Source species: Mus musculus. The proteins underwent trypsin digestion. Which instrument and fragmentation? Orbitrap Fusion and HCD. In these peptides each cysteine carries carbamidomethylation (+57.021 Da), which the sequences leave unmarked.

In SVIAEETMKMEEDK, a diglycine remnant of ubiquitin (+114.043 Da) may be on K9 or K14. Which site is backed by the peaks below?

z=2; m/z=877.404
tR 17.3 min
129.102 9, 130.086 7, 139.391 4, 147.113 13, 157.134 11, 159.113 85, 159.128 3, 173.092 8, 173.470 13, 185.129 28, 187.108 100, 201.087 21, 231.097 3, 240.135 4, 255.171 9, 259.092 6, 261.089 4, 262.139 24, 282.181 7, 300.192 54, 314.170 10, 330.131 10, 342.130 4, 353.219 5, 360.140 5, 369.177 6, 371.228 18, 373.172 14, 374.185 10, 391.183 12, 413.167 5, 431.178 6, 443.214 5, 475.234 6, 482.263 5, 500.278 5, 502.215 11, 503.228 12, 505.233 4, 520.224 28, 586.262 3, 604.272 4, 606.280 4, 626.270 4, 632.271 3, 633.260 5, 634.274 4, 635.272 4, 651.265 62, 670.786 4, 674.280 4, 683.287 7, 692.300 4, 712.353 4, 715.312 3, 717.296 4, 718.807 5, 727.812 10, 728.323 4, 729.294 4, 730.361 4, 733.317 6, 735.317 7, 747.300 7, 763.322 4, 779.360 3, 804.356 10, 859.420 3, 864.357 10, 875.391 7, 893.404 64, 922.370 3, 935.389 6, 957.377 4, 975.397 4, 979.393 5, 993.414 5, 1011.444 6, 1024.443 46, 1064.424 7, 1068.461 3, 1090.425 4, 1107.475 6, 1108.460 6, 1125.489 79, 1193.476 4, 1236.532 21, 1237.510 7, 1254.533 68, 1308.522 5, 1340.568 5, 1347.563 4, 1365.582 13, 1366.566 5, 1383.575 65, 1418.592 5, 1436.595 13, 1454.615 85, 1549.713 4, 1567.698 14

The modification lies on K9, hence SVIAEETMK[GG]MEEDK. y2 at 262.139, y4 at 520.224 and y5 at 651.265: consistent with K9, not with K14.

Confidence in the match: near certain
Assignments: {"129.102": "y1-H2O", "130.086": "y1-NH3", "147.113": "y1", "157.134": "int. IA-CO", "159.113": "a2", "173.092": "int. AE-CO", "185.129": "int. IA", "187.108": "b2", "201.087": "int. AE", "231.097": "int. ET", "259.092": "int. EE", "261.089": "int. ME", "262.139": "y2", "282.181": "b3-H2O", "300.192": "b3", "314.170": "int. IAE", "330.131": "int. AEE", "342.130": "int. EET-H2O", "353.219": "b4-H2O", "360.140": "int. EET", "371.228": "b4", "373.172": "y3-H2O", "374.185": "int. MK[GG]", "391.183": "y3", "431.178": "int. AEET", "443.214": "int. IAEE", "475.234": "int. TMK[GG]", "482.263": "b5-H2O", "502.215": "y4-H2O", "503.228": "int. K[GG]ME", "520.224": "y4", "604.272": "int. ETMK[GG]", "632.271": "int. K[GG]MEE", "633.260": "y5-H2O", "651.265": "y5", "683.287": "y10-H2O 2+", "712.353": "b7-H2O", "718.807": "y11-H2O 2+", "727.812": "y11 2+", "730.361": "b7", "804.356": "b13 2+", "875.391": "y6-H2O", "893.404": "y6", "1024.443": "y7", "1107.475": "y8-H2O", "1108.460": "y8-NH3", "1125.489": "y8", "1236.532": "y9-H2O", "1237.510": "y9-NH3", "1254.533": "y9", "1383.575": "y10", "1436.595": "y11-H2O", "1454.615": "y11", "1567.698": "y12"}